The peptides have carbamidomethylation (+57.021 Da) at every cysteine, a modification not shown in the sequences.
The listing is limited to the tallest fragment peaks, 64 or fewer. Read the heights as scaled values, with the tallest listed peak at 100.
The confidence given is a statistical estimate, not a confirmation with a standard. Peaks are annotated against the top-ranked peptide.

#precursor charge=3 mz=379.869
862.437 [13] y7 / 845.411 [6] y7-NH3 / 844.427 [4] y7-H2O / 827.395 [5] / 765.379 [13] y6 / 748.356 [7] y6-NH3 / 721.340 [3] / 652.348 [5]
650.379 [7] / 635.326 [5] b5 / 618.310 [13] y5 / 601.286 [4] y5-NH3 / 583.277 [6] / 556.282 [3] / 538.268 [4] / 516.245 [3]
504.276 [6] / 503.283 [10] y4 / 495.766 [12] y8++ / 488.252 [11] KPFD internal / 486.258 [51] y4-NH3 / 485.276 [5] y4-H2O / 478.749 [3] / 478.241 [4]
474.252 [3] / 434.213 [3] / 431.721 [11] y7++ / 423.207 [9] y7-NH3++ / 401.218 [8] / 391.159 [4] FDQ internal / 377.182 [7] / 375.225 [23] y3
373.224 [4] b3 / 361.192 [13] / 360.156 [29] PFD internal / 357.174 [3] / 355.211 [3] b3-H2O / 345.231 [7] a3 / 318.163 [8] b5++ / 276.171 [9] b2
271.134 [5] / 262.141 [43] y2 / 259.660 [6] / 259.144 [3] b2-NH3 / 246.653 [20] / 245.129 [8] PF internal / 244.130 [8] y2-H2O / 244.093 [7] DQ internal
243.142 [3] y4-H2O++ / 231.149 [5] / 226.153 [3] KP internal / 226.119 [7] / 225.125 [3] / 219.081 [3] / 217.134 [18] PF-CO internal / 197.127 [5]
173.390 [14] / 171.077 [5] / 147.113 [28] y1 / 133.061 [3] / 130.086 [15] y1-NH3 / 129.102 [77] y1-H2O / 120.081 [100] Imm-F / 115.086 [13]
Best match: FKPFDQIDK (confident)
PTMs: none
Molecular formula: C54H80N12O15
Monoisotopic mass: 1136.5866 Da
Share of listed intensity explained: 76%
Backbone bonds with an ion: 8 of 8
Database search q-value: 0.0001
Observed mass: 1136.585 Da

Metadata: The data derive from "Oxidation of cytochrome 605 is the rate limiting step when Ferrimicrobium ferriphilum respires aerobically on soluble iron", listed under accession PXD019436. The sample analysed here came from Ferrimicrobium acidiphilum DSM 19497. The peptides come from proteins digested with trypsin. Peptides were fragmented with HCD and the spectra were recorded on Orbitrap Fusion.